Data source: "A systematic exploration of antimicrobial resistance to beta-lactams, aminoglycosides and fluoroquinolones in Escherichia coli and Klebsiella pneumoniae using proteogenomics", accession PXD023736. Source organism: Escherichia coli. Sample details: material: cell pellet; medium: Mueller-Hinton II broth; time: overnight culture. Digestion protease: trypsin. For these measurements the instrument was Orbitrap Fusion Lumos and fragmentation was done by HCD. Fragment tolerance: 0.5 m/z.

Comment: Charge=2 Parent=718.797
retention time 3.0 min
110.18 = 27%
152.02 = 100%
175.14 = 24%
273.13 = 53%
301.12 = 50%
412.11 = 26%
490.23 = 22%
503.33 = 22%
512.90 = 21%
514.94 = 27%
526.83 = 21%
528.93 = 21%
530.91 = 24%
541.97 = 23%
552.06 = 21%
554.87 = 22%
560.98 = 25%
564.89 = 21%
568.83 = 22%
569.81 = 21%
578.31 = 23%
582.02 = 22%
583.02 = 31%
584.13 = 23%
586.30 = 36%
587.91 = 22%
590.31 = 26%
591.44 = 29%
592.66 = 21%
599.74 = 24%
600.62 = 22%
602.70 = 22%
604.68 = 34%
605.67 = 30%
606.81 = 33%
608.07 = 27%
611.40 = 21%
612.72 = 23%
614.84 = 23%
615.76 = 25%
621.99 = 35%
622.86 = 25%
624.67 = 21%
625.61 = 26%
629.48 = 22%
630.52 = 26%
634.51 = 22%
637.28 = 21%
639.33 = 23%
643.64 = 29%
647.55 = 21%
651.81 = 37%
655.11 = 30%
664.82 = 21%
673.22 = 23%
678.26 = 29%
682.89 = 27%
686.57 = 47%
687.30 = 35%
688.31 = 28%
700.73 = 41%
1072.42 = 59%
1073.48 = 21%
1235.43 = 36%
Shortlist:
1. HYEEQNENAM[+15.9949]R (90%)
PTMs: oxidation on M10
Chemical formula: C57H85N19O23S
Source protein: Probable cyclic di-GMP phosphodiesterase PdeK (pdeK, P37649)
Neutral mass: 1435.579 Da
Identified fragments: 273.13 (a2) | 301.12 (b2) | 687.30 (b5) | 412.11 (b3-18) | 175.14 (y1) | 490.23 (y4-17) | 568.83 (y9(2+))